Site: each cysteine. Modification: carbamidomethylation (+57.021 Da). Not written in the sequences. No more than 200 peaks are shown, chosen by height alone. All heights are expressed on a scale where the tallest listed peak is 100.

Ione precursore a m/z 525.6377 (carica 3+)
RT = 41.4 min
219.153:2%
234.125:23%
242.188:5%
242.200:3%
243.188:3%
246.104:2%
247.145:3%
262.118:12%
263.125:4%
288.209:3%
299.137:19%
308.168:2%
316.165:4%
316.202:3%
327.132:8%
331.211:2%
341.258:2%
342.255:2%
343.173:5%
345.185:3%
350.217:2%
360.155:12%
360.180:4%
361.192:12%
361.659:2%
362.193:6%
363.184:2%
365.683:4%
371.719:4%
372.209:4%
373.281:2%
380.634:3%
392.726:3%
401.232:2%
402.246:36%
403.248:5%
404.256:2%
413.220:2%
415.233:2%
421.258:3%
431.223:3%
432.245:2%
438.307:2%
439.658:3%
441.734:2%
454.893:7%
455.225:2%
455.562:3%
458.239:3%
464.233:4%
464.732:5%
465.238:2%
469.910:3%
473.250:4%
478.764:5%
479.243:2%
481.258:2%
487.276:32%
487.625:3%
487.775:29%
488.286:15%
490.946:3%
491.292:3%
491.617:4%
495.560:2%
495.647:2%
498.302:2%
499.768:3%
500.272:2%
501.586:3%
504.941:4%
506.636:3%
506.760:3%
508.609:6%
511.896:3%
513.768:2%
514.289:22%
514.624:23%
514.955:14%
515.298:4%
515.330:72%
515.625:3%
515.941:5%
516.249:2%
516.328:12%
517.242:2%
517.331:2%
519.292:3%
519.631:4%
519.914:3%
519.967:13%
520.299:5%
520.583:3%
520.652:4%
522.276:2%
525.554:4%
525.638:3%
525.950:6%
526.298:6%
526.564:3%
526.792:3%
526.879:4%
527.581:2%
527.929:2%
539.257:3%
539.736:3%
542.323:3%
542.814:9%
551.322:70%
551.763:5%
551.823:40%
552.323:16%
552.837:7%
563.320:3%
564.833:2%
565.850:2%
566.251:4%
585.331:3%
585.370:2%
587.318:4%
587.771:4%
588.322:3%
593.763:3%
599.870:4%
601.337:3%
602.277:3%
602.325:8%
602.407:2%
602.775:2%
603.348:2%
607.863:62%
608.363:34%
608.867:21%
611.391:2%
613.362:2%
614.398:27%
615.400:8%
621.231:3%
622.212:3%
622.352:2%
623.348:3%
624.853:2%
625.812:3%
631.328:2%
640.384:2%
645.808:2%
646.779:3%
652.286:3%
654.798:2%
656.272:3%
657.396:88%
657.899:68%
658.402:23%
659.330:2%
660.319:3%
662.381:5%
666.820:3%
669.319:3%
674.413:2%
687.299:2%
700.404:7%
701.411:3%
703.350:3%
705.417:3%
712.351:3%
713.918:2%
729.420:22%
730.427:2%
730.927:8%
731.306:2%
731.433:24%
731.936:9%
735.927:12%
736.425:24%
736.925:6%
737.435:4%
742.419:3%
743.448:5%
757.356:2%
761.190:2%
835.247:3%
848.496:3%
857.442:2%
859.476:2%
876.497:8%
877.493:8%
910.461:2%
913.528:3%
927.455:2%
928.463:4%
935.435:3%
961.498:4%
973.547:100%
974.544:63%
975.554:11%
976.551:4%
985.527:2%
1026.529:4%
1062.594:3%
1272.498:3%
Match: NFVLKPFDVINIR
Conf.: secure
PTMs: none
Chemical formula: C75H119N19O18
Error: -4.3 ppm
Cleavages seen: 10 of 12
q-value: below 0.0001
Identified fragments: 234.125 a2 | 247.145 internal FV | 262.118 b2 | 343.173 b3-H2O | 350.217 b6++ | 360.155 internal PFD | 361.192 b3 | 362.193 b3 iso1 | 402.246 y3 | 403.248 y3 iso1 | 415.233 b7-NH3++ | 438.307 internal VLKP | 478.764 y8-NH3++ | 481.258 b8++ | 487.276 y8++ | 487.625 y12+++ | 487.775 y8++ iso1 | 498.302 y4-NH3 | 515.330 y4 | 519.631 prec-H2O+++ | 519.967 prec-NH3+++ | 520.299 prec-NH3+++ iso1 | 522.276 b9-NH3++ | 525.638 prec+++ | 542.323 y9-H2O++ | 542.814 y9-NH3++ | 551.322 y9++ | 551.823 y9++ iso1 | 552.323 y9++ iso2 | 585.331 b5-NH3 | 607.863 y10++ | 608.363 y10++ iso1 | 608.867 y10++ iso2 | 614.398 y5 | 615.400 y5 iso1 | 657.396 y11++ | 657.899 y11++ iso1 | 658.402 y11++ iso2 | 729.420 y6 | 730.427 y6 iso1 | 730.927 y12++ | 859.476 y7-NH3 | 876.497 y7 | 877.493 y7 iso1 | 961.498 b8 | 973.547 y8 | 974.544 y8 iso1 | 975.554 y8 iso2 | 976.551 y8 iso3

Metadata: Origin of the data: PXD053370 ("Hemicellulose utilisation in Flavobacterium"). Biological source: Flavobacterium sp. F52. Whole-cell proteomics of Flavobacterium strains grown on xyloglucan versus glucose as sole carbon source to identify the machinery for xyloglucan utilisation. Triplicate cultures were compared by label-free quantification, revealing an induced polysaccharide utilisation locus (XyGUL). Conditions of this sample: material: whole cells; medium: minimal A medium with glucose. Digestion: trypsin. Data were collected on Orbitrap Fusion.